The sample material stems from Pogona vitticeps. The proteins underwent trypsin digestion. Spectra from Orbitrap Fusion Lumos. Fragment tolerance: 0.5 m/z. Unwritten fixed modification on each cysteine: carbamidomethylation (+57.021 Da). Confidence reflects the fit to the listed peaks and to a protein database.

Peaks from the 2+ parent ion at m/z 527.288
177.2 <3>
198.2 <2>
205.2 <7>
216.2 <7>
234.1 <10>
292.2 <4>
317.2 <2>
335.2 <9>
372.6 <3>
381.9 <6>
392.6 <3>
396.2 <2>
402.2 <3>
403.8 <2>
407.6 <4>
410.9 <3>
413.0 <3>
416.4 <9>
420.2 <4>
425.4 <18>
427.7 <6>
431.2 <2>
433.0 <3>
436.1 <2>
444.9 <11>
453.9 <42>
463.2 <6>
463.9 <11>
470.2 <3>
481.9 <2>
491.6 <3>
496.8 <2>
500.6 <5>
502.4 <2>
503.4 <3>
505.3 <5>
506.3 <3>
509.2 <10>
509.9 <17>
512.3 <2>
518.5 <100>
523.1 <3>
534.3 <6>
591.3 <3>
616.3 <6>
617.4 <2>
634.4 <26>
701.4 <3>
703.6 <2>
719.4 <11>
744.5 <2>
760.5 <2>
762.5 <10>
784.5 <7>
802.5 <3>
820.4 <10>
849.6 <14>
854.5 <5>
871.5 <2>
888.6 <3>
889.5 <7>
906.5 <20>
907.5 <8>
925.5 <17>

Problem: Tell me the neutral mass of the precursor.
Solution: M = (m/z − 1.00728) × 2 = 1052.561 Da.

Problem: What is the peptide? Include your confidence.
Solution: {"FGSKNGKTSK": "almost certain"}

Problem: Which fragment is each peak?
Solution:
a2: 177.2
b2: 205.2
y2-H2O: 216.2
y2: 234.1
b3: 292.2
y3-H2O: 317.2
y3: 335.2
b4-H2O: 402.2
y8-H2O++: 416.4
b4: 420.2
y8++: 425.4
y9-H2O++: 444.9
y9++: 453.9
y4: 463.2
y5-H2O: 502.4
parent-H2O++: 518.5
b5: 534.3
b6: 591.3
y6-H2O: 616.3
y6: 634.4
b7-H2O: 701.4
b7: 719.4
y7-H2O: 744.5
y7: 762.5
b8-H2O: 802.5
b8: 820.4
y8: 849.6
y9-H2O: 888.6
y9: 906.5
b9: 907.5

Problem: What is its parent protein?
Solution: Peptidyl-prolyl cis-trans isomerase (PPIA, A0A6J0UGD9), residues 145 to 154.